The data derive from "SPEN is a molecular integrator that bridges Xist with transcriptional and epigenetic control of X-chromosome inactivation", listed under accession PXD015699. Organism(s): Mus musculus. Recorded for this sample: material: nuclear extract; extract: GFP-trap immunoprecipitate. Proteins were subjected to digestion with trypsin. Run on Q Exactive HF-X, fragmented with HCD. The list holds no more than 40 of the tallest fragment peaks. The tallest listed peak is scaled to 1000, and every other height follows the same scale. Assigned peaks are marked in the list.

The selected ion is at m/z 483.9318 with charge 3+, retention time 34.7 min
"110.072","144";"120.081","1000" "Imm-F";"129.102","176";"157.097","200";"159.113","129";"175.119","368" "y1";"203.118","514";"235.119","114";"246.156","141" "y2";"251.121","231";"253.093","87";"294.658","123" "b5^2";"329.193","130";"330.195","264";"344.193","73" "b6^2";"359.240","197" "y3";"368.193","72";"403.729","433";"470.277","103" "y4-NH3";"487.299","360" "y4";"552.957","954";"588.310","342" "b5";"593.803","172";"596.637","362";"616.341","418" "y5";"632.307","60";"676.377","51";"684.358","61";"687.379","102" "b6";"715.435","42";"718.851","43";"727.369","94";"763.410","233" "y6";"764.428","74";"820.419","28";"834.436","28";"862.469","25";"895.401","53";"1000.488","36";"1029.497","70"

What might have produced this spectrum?
TRSKDVFEQLAR (99%)

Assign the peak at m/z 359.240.
The peak at m/z 359.240 belongs to y3, i.e. the last 3 residues (LAR), charge 1+.

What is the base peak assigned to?
m/z 120.081 = Imm-F; the immonium ion of phenylalanine.

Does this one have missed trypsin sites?
It contains 2, located after R2 and K4.